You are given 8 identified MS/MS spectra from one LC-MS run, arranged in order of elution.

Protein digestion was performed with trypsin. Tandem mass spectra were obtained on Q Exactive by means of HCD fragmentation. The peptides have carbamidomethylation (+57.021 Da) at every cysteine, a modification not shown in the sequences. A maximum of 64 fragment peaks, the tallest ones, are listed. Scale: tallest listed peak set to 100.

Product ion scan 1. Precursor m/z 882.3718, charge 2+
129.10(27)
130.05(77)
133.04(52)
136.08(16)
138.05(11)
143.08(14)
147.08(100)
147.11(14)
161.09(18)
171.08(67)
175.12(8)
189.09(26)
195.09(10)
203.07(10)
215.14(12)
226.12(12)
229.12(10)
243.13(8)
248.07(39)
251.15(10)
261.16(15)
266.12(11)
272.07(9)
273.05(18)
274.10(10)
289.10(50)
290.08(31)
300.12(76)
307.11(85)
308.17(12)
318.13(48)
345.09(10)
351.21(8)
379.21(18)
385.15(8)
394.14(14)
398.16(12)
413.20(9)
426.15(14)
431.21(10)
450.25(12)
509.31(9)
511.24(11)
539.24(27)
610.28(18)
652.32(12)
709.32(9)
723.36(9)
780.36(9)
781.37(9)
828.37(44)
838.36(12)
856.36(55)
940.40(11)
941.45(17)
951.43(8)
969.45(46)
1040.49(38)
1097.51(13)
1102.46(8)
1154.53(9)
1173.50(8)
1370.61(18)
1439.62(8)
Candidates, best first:
#1 STELCAGHLAGGTDSCQ | very high, 99%
PTMs: only the fixed ones | Theoretical neutral mass: 1762.7250 Da | Matched intensity: 77% | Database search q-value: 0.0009 | Measured neutral mass: 1762.729 Da
Fragment matches:
- 147.08: y_1
- 307.11: y_2
- 394.14: y_3
- 1102.46: y_11
- 1173.50: y_12
- 189.09: b_2
- 318.13: b_3
- 431.21: b_4
- 856.36: b_8
- 969.45: b_9
- 1040.49: b_10
- 1097.51: b_11
- 1154.53: b_12
- 1370.61: b_14
- 130.05: y_1-NH3
- 289.10: y_2-H2O
- 290.08: y_2-NH3
- 171.08: b_2-H2O
- 300.12: b_3-H2O
- 413.20: b_4-H2O
- 838.36: b_8-H2O
- 951.43: b_9-H2O
- 1439.62: b_15-H2O
- 161.09: a_2
- 828.37: a_8
- 941.45: a_9
- 195.09: int. GH
- 203.07: int. DS
- 215.14: int. EL-CO
- 243.13: int. EL
- 248.07: int. SC
- 251.15: int. HL
- 266.12: int. AGH
- 274.10: int. GTD
- 308.17: int. GHL
- 379.21: int. AGHL
- 426.15: int. CAGH
- 133.04: C(cam) immonium

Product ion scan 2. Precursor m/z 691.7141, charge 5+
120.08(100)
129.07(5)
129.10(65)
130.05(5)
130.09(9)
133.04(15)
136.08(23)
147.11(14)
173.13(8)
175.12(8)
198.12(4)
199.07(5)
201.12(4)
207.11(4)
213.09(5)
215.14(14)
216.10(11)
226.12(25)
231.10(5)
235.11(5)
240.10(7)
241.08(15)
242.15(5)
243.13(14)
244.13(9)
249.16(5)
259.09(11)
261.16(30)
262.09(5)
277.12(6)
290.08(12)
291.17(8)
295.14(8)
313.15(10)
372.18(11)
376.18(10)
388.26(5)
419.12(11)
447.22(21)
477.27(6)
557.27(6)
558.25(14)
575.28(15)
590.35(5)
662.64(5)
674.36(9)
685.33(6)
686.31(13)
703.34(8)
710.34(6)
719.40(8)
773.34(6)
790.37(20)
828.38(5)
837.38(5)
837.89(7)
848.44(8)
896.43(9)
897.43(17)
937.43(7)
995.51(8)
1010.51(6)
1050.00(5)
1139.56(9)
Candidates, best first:
#1 KYLQYGSMCHNKYPQSICEEFSQQADNK with an M+1 precursor | high, 90%
PTMs: only the fixed ones | Theoretical neutral mass: 3452.5224 Da | Matched intensity: 76% | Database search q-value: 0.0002 | Measured neutral mass: 3453.534 Da (M+1 peak)
Fragment matches:
- 147.11: y_1
- 261.16: y_2
- 376.18: y_3
- 447.22: y_4
- 575.28: y_5
- 703.34: y_6
- 790.37: y_7
- 937.43: y_8
- 837.38: b_13^2
- 662.64: b_16^3
- 1050.00: b_17^2
- 129.10: y_1-H2O
- 130.09: y_1-NH3
- 244.13: y_2-NH3
- 557.27: y_5-H2O
- 558.25: y_5-NH3
- 685.33: y_6-H2O
- 686.31: y_6-NH3
- 773.34: y_7-NH3
- 828.38: b_13-H2O^2
- 173.13: int. SI-CO
- 198.12: int. PQ-CO
- 201.12: int. SI
- 207.11: int. FS-CO
- 216.10: int. QS
- 226.12: int. PQ
- 231.10: int. EE-CO
- 235.11: int. FS
- 241.08: int. EE-H2O
- 242.15: int. LQ
- 259.09: int. EE
- 262.09: int. CE-CO
- 277.12: int. EF
- 290.08: int. CE
- 295.14: int. PQS-H2O
- 313.15: int. PQS
- 419.12: int. CEE
- 120.08: F immonium
- 133.04: C(cam) immonium
- 136.08: Y immonium
- 837.89: b_13^2 isotope

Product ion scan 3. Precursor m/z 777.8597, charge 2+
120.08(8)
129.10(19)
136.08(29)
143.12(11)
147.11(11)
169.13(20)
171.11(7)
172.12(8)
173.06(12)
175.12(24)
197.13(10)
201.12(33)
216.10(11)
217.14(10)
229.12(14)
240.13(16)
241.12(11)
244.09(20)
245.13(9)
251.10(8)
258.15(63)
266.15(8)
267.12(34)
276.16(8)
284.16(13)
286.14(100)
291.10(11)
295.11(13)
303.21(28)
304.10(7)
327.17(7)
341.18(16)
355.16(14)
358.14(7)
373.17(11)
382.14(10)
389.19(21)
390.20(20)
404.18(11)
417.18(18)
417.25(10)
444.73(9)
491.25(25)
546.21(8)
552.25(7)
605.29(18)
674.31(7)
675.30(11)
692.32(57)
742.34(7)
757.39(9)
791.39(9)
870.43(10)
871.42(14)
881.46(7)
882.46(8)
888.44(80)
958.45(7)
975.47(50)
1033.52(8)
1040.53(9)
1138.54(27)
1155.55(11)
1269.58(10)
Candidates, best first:
#1 N(deam)GIMYSPVSNTNEK | very high, 98%
PTMs: deamidation on N1 | Theoretical neutral mass: 1553.7032 Da | Matched intensity: 73% | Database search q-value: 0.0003 | Measured neutral mass: 1553.705 Da
Fragment matches:
- 147.11: y_1
- 276.16: y_2
- 390.20: y_3
- 491.25: y_4
- 605.29: y_5
- 692.32: y_6
- 791.39: y_7
- 888.44: y_8
- 444.73: y_8^2
- 975.47: y_9
- 1138.54: y_10
- 1269.58: y_11
- 173.06: b_2
- 286.14: b_3
- 417.18: b_4
- 129.10: y_1-H2O
- 373.17: y_3-NH3
- 674.31: y_6-H2O
- 675.30: y_6-NH3
- 870.43: y_8-H2O
- 871.42: y_8-NH3
- 958.45: y_9-NH3
- 258.15: a_3
- 389.19: a_4
- 143.12: int. GI-CO
- 169.13: int. PV-CO
- 171.11: int. GI
- 197.13: int. PV
- 216.10: int. NT
- 217.14: int. IM-CO
- 244.09: int. NE
- 245.13: int. IM
- 251.10: int. YS
- 266.15: int. SPV-H2O
- 267.12: int. MY-CO
- 284.16: int. SPV
- 295.11: int. MY
- 382.14: int. MYS
- 136.08: Y immonium

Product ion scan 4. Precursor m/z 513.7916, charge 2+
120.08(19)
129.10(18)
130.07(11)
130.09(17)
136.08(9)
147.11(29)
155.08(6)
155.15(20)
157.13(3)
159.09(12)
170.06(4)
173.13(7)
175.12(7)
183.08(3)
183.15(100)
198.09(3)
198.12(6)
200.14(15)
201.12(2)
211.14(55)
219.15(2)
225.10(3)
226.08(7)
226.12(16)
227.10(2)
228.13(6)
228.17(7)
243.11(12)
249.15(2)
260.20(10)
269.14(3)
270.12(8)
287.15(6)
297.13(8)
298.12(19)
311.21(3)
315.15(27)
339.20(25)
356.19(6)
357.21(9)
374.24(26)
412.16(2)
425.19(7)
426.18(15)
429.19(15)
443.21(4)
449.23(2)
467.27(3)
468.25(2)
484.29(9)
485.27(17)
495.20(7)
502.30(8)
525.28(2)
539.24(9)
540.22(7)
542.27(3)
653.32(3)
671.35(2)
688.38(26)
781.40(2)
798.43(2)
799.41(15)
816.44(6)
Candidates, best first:
#1 (+26)-IAQWQNIK | high, 85%
#2 another sequence or form | very low, 15%
PTMs: an acetaldehyde adduct on the N-terminus | Theoretical neutral mass: 1025.5658 Da | Matched intensity: 66% | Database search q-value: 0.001 | Measured neutral mass: 1025.569 Da
Fragment matches:
- 147.11: y_1
- 260.20: y_2
- 374.24: y_3
- 502.30: y_4
- 688.38: y_5
- 816.44: y_6
- 211.14: b_2
- 339.20: b_3
- 525.28: b_4
- 129.10: y_1-H2O
- 130.09: y_1-NH3
- 357.21: y_3-NH3
- 484.29: y_4-H2O
- 485.27: y_4-NH3
- 799.41: y_6-NH3
- 183.15: a_2
- 311.21: a_3
- 200.14: int. NI-CO
- 228.13: int. NI
- 243.11: int. QN
- 287.15: int. QW-CO
- 315.15: int. QW
- 356.19: int. QNI
- 429.19: int. WQN
- 443.21: int. QWQ
- 542.27: int. WQNI
- 159.09: W immonium

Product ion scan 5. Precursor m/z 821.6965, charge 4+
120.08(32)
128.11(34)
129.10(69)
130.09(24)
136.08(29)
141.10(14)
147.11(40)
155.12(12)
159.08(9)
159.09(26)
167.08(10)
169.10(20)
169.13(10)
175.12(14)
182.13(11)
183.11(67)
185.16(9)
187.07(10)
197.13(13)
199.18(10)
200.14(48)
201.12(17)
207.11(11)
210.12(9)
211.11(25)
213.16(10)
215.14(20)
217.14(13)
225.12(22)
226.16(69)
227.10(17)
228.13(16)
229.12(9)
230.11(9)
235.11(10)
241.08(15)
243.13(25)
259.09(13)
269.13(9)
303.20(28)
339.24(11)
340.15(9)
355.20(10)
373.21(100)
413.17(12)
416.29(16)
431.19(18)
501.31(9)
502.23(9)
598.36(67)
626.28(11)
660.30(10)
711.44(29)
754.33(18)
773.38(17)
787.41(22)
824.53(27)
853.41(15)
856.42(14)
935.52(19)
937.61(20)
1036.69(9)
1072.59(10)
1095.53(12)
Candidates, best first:
#1 QVEEGTQVLELPFKGDDITM(ox)VLILPKPEK with an M+1 precursor | high, 90%
PTMs: oxidation on M20 | Theoretical neutral mass: 3281.7469 Da | Matched intensity: 46% | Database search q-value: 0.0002 | Measured neutral mass: 3282.757 Da (M+1 peak)
Fragment matches:
- 147.11: y_1
- 373.21: y_3
- 501.31: y_4
- 598.36: y_5
- 711.44: y_6
- 824.53: y_7
- 937.61: y_8
- 1036.69: y_9
- 228.13: b_2
- 129.10: y_1-H2O
- 130.09: y_1-NH3
- 355.20: y_3-H2O
- 210.12: b_2-H2O
- 211.11: b_2-NH3
- 340.15: b_3-NH3
- 626.28: b_6-H2O
- 754.33: b_7-H2O
- 853.41: b_8-H2O
- 1095.53: b_10-H2O
- 200.14: a_2
- 339.24: int. LPK
- 660.30: int. PFKGDD
- 120.08: F immonium

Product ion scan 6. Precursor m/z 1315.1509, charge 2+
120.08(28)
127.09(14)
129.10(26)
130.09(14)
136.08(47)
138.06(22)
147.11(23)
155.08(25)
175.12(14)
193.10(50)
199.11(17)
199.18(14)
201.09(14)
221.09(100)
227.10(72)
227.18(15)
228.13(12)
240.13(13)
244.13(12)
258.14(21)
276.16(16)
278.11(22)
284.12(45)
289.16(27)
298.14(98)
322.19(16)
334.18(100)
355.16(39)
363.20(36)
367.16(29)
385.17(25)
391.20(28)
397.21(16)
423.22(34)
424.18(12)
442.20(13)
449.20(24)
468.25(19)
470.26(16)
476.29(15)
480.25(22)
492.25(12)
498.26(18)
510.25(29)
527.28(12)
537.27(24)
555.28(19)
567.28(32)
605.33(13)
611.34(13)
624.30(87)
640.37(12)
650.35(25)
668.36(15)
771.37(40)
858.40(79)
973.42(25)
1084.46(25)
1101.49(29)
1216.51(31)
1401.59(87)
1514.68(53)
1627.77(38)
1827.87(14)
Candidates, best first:
#1 GYILGPEASIILGQDQDSFGGSFEK with an M+1 precursor | very high, 99%
PTMs: none | Theoretical neutral mass: 2627.2755 Da | Matched intensity: 76% | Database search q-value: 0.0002 | Measured neutral mass: 2628.287 Da (M+1 peak)
Fragment matches:
- 147.11: y_1
- 276.16: y_2
- 423.22: y_3
- 510.25: y_4
- 567.28: y_5
- 624.30: y_6
- 771.37: y_7
- 858.40: y_8
- 973.42: y_9
- 1101.49: y_10
- 1216.51: y_11
- 1401.59: y_13
- 1514.68: y_14
- 1627.77: y_15
- 1827.87: y_17
- 221.09: b_2
- 334.18: b_3
- 129.10: y_1-H2O
- 130.09: y_1-NH3
- 258.14: y_2-H2O
- 492.25: y_4-H2O
- 1084.46: y_10-NH3
- 193.10: a_2
- 127.09: int. GP-CO
- 155.08: int. GP
- 199.11: int. PE-CO
- 199.18: int. IL-CO
- 201.09: int. EA
- 227.10: int. PE
- 227.18: int. IL
- 284.12: int. GPE
- 298.14: int. PEA
- 355.16: int. GPEA
- 385.17: int. PEAS
- 397.21: int. LGPE
- 498.26: int. PEASI
- 611.34: int. PEASII
- 120.08: F immonium
- 136.08: Y immonium

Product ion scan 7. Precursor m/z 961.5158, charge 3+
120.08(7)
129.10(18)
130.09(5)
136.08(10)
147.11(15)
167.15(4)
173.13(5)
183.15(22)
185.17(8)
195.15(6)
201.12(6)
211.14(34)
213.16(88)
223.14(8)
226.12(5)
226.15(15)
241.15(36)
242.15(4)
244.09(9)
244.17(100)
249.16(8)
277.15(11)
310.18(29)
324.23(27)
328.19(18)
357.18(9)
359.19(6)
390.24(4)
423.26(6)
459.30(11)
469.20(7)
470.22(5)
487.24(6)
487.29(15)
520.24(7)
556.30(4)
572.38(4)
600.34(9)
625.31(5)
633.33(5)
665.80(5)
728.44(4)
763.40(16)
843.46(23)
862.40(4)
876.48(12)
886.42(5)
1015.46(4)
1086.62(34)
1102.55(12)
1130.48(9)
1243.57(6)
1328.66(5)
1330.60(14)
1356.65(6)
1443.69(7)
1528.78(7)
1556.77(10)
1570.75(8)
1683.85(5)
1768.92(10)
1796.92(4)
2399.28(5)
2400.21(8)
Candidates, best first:
#1 (ac)-VVSLDENFRPQNELIPLLYIQDPK | high, 85%
#2 another sequence or form | very low, 15%
PTMs: acetylation on the N-terminus | Theoretical neutral mass: 2881.5226 Da | Matched intensity: 78% | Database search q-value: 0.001 | Measured neutral mass: 2881.526 Da
Fragment matches:
- 147.11: y_1
- 244.17: y_2
- 359.19: y_3
- 763.40: y_6
- 876.48: y_7
- 1086.62: y_9
- 241.15: b_2
- 328.19: b_3
- 556.30: b_5
- 1102.55: b_9
- 1570.75: b_13
- 1683.85: b_14
- 1796.92: b_15
- 129.10: y_1-H2O
- 130.09: y_1-NH3
- 226.15: y_2-H2O
- 470.22: y_4-NH3
- 223.14: b_2-H2O
- 310.18: b_3-H2O
- 423.26: b_4-H2O
- 213.16: a_2
- 1768.92: a_15
- 173.13: int. SL-CO
- 183.15: int. IP-CO
- 201.12: int. SL
- 211.14: int. IP
- 226.12: int. PQ
- 244.09: int. EN
- 249.16: int. LY-CO
- 277.15: int. LY
- 324.23: int. LIP
- 357.18: int. NEL
- 390.24: int. LLY
- 469.20: int. PQNE
- 487.29: int. PLLY
- 520.24: int. YIQD
- 120.08: F immonium
- 136.08: Y immonium

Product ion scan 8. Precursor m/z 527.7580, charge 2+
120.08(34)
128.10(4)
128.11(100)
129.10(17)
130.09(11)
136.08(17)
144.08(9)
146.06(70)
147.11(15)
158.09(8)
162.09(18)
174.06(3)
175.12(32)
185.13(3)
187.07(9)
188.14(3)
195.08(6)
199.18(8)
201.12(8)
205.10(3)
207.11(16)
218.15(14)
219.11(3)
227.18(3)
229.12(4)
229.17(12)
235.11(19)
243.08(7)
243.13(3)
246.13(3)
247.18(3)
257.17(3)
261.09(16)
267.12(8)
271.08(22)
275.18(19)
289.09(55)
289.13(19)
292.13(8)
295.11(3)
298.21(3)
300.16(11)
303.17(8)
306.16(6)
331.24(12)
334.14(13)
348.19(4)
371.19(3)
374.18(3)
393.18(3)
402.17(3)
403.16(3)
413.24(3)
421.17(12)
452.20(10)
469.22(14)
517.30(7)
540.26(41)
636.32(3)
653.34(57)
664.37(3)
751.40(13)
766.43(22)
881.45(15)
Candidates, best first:
#1 (ac)-MDILAYMR | high, 85%
#2 another sequence or form | very low, 15%
PTMs: acetylation on the N-terminus | Theoretical neutral mass: 1053.4987 Da | Matched intensity: 56% | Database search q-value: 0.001 | Measured neutral mass: 1053.501 Da
Fragment matches:
- 175.12: y_1
- 306.16: y_2
- 469.22: y_3
- 540.26: y_4
- 653.34: y_5
- 766.43: y_6
- 881.45: y_7
- 174.06: b_1
- 289.09: b_2
- 402.17: b_3
- 158.09: y_1-NH3
- 289.13: y_2-NH3
- 452.20: y_3-NH3
- 636.32: y_5-NH3
- 271.08: b_2-H2O
- 146.06: a_1
- 261.09: a_2
- 374.18: a_3
- 185.13: int. LA
- 199.18: int. IL-CO
- 201.12: int. DI-CO
- 207.11: int. AY-CO
- 227.18: int. IL
- 229.12: int. DI
- 235.11: int. AY
- 267.12: int. YM-CO
- 295.11: int. YM
- 298.21: int. ILA
- 348.19: int. LAY
- 413.24: int. DILA
- 136.08: Y immonium